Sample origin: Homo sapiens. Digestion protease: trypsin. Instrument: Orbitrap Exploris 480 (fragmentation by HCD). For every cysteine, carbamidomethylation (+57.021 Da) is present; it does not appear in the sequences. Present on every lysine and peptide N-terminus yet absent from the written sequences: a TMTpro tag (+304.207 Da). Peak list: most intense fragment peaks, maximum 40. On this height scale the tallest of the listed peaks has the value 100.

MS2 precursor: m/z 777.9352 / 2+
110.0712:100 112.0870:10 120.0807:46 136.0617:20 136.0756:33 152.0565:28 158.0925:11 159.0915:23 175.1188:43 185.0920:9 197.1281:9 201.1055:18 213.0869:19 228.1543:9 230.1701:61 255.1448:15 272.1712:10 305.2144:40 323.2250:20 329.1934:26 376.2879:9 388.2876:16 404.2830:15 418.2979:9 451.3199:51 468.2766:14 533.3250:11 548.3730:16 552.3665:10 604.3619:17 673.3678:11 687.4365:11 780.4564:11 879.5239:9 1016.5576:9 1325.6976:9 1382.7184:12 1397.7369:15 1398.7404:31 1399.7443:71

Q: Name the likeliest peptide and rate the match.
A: YLQAVVSSMPR (confidence 99%)

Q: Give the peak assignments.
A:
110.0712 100 ?
112.0870 10 imm(R-NH3)
120.0807 46 ?
136.0617 20 ?
136.0756 33 imm(Y)
152.0565 28 ?
158.0925 11 y1-NH3
159.0915 23 ?
175.1188 43 y1
185.0920 9 ?
197.1281 9 ?
201.1055 18 ?
213.0869 19 ?
228.1543 9 ?
230.1701 61 ?
255.1448 15 y2-NH3
272.1712 10 y2
305.2144 40 tag ion
323.2250 20 ?
329.1934 26 ?
376.2879 9 ?
388.2876 16 ?
404.2830 15 ?
418.2979 9 ?
451.3199 51 ?
468.2766 14 b1
533.3250 11 ?
548.3730 16 ?
552.3665 10 ?
604.3619 17 ?
673.3678 11 ?
687.4365 11 ?
780.4564 11 b4
879.5239 9 b5
1016.5576 9 ?
1325.6976 9 ?
1382.7184 12 ?
1397.7369 15 ?
1398.7404 31 ?
1399.7443 71 ?

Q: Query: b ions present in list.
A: b1, b4 and b5.